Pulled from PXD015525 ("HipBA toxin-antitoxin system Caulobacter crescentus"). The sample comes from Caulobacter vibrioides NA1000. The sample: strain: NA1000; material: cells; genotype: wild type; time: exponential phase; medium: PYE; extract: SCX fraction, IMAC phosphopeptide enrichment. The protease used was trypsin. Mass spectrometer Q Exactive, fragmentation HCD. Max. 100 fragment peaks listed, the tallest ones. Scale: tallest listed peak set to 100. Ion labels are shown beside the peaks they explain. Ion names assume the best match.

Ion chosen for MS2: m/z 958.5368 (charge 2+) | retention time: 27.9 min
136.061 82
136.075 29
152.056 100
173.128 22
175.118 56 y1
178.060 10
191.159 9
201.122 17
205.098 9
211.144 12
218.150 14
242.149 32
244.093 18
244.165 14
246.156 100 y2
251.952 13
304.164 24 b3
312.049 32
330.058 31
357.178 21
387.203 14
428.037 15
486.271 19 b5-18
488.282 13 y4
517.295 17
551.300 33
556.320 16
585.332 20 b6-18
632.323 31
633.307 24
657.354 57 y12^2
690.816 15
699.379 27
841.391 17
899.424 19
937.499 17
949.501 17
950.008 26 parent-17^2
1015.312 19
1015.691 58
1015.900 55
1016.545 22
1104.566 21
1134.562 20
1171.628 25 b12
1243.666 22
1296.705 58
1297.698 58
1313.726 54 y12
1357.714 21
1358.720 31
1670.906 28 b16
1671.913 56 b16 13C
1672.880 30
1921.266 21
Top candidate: VFGVTVPASELATRLEAR
Conf.: fairly high
Molecular formula: C85H142N24O26
Calculated mass: 1915.0527 Da
Precursor error: +3.3 ppm
Backbone bonds with an ion: 6 of 17
From protein: Trigger factor (tig, B8GX17)
Protein positions: 14-31
Precursor neutral mass: 1915.059 Da